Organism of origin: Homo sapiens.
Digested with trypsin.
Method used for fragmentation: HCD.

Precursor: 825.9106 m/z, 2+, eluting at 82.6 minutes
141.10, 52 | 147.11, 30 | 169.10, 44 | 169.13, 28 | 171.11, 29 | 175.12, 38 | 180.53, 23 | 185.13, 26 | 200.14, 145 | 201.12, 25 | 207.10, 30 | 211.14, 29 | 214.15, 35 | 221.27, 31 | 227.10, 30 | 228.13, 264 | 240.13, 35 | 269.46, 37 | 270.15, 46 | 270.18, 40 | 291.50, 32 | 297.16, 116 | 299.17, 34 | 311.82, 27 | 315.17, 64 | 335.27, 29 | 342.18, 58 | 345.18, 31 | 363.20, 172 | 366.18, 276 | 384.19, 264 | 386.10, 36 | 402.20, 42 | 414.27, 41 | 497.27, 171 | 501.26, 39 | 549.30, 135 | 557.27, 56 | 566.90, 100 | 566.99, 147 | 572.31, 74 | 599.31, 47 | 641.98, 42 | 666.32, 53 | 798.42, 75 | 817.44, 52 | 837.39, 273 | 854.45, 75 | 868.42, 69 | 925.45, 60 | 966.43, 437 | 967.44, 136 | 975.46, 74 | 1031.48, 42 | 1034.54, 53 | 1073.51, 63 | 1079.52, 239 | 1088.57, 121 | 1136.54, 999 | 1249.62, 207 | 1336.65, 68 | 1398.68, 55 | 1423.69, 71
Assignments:
171.11	internal IG
175.12	y1
200.14	a2
201.12	internal IS
228.13	b2
297.16	b3-18
315.17	b3
345.18	internal SSIG
363.20	y3
384.19	b4-18
402.20	b4
497.27	b5-18
549.30	y5
572.31	b6
837.39	y7
966.43	y8
1079.52	y9
1136.54	y10
1249.62	y11
1336.65	y12
1423.69	y13
Peptide matches:
- [+43.0058]-AISSIGLEC[+57.0215]QSVTSR, probability 0.99
Precursor error: +1.4 ppm; Share of listed intensity explained: 62%; Backbone bonds with an ion: 10 of 14; Protein: Resistin (RETN, Q9HD89); Location: 43-57